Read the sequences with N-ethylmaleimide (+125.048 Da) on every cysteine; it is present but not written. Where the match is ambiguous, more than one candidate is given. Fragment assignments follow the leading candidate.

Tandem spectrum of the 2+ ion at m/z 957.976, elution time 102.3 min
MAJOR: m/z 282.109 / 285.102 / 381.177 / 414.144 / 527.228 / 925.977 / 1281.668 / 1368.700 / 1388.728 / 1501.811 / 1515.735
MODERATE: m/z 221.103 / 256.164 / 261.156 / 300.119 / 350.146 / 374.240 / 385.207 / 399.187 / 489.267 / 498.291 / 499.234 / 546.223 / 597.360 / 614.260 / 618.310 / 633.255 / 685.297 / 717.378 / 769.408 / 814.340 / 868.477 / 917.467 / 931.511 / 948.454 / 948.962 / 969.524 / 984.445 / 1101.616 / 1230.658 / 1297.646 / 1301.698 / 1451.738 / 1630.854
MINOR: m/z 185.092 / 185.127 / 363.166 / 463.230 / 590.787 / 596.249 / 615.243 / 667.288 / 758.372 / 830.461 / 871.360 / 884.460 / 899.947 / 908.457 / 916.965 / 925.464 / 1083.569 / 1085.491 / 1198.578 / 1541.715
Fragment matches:
- 261.156: y2 +NK
- 374.240: y3 +I
- 489.267: y4 +D
- 618.310: y5 +E
- 717.378: y6 +V
- 830.461: y7 +L
- 931.511: y8 +T
- 1101.616: y10 +GI
- 1230.658: y11 +E
- 1301.698: y12 +A
- 1388.728: y13 +S
- 1501.811: y14 +I
- 1630.854: y15 +E
- 884.460: y16(2+) +H
- 285.102: b2 +M(+15.99)H
- 414.144: b3 +E
- 527.228: b4 +I
- 614.260: b5 +S
- 685.297: b6 +A
- 814.340: b7 +E
- 871.360: b8 +G
- 984.445: b9 +I
- 1085.491: b10 +T
- 1198.578: b11 +L
- 1297.646: b12 +V
- 1541.715: b14 +ED
- 221.103: b2-CH4SO
- 350.146: b3-CH4SO
- 463.230: b4-CH4SO
- 596.249: b5-H2O
- 667.288: b6-H2O
- 590.787: b11-H2O(2+)
- 499.234: a4
- 925.977: parent-CH4SO(2+)
Assignment: M(+15.99)HEISAEGITLVEDINK
How sure: 0.90
Other possibilities: none in contention
Formula: C81H135N21O30S
Protein: Protein ROP (Rop, Q07327)
Protein positions: 58-74
Protein's organism: Drosophila melanogaster
Neutral mass: 1913.937 Da

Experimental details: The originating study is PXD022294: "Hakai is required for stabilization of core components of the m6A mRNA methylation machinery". Origin (species): Drosophila melanogaster. Cleaved with trypsin. Fragmentation by HCD; spectra measured on Q Exactive Plus.